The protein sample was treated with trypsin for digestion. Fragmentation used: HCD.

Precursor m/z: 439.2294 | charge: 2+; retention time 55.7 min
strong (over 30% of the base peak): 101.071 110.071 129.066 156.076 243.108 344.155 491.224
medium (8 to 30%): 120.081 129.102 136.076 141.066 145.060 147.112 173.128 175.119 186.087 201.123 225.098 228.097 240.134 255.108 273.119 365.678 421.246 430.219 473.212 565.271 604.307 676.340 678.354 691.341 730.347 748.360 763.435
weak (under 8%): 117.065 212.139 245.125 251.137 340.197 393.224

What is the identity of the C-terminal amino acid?
It is arginine (R).

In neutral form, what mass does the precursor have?
Result 876.444 Da; calc: (m/z − 1.00728) × 2.

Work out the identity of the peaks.
101.071 a1 | 491.224 y4-NH3 | 120.081 immonium F | 678.354 y6 | 565.271 y5 | 175.119 y1 | 430.219 prec-H2O++ | 393.224 y3

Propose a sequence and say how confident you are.
QAIGDAFR (0.98)

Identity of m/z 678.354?
The identity of the m/z 678.354 peak is y6: the last 6 residues (IGDAFR), charge 1+.

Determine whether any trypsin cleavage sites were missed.
Zero missed sites.

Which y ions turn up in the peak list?
y1, y3, y5 and y6.

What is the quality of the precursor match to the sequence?
The theoretical m/z is 439.2300, which gives an error of -1.3 ppm.